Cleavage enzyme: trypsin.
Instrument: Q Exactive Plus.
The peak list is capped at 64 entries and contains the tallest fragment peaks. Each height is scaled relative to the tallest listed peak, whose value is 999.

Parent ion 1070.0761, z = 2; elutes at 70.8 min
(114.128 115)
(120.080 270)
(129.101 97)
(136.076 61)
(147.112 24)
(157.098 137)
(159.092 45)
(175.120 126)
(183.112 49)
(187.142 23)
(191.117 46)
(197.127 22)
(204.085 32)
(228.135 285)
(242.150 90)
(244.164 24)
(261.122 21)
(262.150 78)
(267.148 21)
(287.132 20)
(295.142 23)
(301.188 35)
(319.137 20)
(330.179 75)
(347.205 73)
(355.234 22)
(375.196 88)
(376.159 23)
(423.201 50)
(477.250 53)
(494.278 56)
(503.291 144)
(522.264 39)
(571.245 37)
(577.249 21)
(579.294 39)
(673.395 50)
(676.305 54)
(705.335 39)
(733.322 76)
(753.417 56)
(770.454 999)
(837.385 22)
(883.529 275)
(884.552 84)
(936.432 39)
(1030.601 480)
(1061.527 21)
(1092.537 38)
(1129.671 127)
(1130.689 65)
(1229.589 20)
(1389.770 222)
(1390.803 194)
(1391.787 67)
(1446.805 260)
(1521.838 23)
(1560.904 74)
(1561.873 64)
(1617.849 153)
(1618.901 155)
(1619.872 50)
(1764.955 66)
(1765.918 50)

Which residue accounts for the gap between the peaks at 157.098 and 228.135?
For a gap of 71.037, the match is alanine (A), with residue mass 71.037.

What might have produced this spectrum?
GVAFFGNGPYVFLPGIQISR
Match confidence: 99%
Also possible: nothing close

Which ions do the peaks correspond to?
175.12: y1+, 262.15: y2+, 503.29: y4+, 673.40: y6+, 770.45: y7+, 883.53: y8+, 1030.60: y9+, 1129.67: y10+, 1389.77: y12+, 1446.81: y13+, 1617.85: y15+, 1764.96: y16+, 157.10: b2+, 228.14: b3+, 375.20: b4+, 522.26: b5+, 579.29: b6+, 753.42: y7-NH3+, 676.31: b7-NH3+, 733.32: b8-NH3+, 1092.54: b11-NH3+, 129.10: a2+, 347.21: a4+, 494.28: a5+, 242.15: int IQ, 261.12: int PY, 267.15: int FF-CO, 295.14: int FF, 319.14: int FGN, 355.23: int IQI, 376.16: int FGNG, 423.20: int AFFG, 120.08: F immonium, 136.08: Y immonium

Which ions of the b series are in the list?
b2, b3, b4, b5 and b6.

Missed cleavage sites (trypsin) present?
No, none.